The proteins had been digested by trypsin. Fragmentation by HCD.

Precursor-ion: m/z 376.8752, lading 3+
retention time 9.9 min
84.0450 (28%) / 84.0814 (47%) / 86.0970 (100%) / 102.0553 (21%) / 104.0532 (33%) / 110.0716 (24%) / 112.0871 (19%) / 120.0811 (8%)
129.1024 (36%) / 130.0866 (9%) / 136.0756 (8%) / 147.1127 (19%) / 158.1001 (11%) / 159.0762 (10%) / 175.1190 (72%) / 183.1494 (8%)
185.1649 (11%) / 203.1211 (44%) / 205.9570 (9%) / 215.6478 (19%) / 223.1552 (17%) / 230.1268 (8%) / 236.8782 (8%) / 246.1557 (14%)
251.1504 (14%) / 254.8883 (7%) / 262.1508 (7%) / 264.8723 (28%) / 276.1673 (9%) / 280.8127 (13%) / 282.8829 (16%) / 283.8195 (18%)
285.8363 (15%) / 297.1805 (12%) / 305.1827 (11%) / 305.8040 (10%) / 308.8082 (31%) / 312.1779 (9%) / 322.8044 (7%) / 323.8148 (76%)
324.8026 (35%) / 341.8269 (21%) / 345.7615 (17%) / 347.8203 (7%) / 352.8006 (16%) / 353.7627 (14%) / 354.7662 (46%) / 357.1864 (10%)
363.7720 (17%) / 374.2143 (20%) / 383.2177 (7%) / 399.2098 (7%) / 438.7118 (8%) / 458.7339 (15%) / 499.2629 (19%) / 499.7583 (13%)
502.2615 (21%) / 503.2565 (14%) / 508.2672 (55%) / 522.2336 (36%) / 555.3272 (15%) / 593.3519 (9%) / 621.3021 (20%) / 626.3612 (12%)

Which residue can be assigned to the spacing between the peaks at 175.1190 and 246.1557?
They sit 71.0367 apart, and that matches alanine (A) (residue mass 71.0371).

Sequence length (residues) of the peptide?
Peptide length = 10 residues.

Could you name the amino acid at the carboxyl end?
R (arginine).

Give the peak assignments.
175.1190 (y1), 246.1557 (y2), 374.2143 (y3), 503.2565 (y4), 458.7339 (y8++), 508.2672 (y9++), 555.3272 (b5), 626.3612 (b6), 357.1864 (y3-NH3), 499.2629 (y9-H2O++), 499.7583 (y9-NH3++), 185.1649 (a2), 84.0450 (immonium E-H2O), 86.0970 (immonium L/I), 102.0553 (immonium E), 112.0871 (immonium R-NH3)

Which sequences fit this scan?
IVRGEAEQAR
Reliability: firm
Lower-ranked matches: none in contention

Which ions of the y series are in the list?
y1, y2, y3, y4, y8 and y9.

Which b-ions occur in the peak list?
b5 and b6.

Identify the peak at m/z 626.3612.
The peak at m/z 626.3612 is b6: the first 6 residues (IVRGEA), charge 1+.

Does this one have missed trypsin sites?
1 missed, following R3.